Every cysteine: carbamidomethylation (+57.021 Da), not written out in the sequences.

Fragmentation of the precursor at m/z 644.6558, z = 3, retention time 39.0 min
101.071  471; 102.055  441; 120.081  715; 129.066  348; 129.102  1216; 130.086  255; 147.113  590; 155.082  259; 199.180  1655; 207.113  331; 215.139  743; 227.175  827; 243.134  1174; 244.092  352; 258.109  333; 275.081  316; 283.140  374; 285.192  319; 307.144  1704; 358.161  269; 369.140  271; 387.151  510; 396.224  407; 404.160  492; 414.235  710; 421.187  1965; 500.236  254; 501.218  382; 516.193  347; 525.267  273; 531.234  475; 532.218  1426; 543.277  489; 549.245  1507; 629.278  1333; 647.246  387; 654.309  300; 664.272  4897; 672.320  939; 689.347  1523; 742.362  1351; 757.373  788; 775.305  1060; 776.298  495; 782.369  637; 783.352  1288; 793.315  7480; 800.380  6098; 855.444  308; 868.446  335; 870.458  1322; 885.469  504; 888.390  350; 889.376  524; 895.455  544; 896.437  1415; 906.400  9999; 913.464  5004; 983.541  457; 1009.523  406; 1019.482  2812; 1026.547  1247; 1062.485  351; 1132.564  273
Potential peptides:
- (+43.01)-KLEEEQIILEDQNCK [0.99]
Molecular formula: C80H134N22O31S; Intensity explained: 87%; Bond coverage: 13 of 14; From protein: Myosin-9 (MYH9, P35579); Species: Homo sapiens; Precursor neutral mass: 1930.946 Da; Stretches of unproven order: K1-L2
Fragment ions: y1 = 147.113, y2 = 307.144, y3 = 421.187, y4 = 549.245, y5 = 664.272, y6 = 793.315, y7 = 906.400, y8 = 1019.482, y9 = 1132.564, b2 = 285.192, b3 = 414.235, b4 = 543.277, b5 = 672.320, b6 = 800.380, b7 = 913.464, b8 = 1026.547, y1-H2O = 129.102, y1-NH3 = 130.086, y3-NH3 = 404.160, y4-H2O = 531.234, y4-NH3 = 532.218, y5-NH3 = 647.246, y6-H2O = 775.305, y7-H2O = 888.390, y7-NH3 = 889.376, b3-H2O = 396.224, b4-H2O = 525.267, b5-H2O = 654.309, b6-H2O = 782.369, b6-NH3 = 783.352, b7-H2O = 895.455, b7-NH3 = 896.437, b8-NH3 = 1009.523, a7 = 885.469, II-CO internal = 199.180, LE-CO internal = 215.139, II internal = 227.175, LE internal = 243.134, DQ internal = 244.092, EQ internal = 258.109, NC internal = 275.081, LED internal = 358.161, EEQ-H2O internal = 369.140, EEQ internal = 387.151, EEQI internal = 500.236, LEEE internal = 501.218, EEEQ internal = 516.193, immonium Q = 101.071, immonium E = 102.055

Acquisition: The sample derives from Homo sapiens. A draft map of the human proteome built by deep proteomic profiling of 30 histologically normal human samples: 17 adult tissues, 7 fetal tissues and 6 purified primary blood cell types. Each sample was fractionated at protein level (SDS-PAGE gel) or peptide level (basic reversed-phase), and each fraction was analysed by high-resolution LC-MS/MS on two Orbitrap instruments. Experimental condition: clinical group: histologically normal; time: adult; material: CD4+ T cells; extract: basic reversed-phase peptide fractionation; method: basic reversed-phase fractionation, LTQ Orbitrap Velos; fraction: 09. The sample was digested using trypsin. Peptides were fragmented with HCD.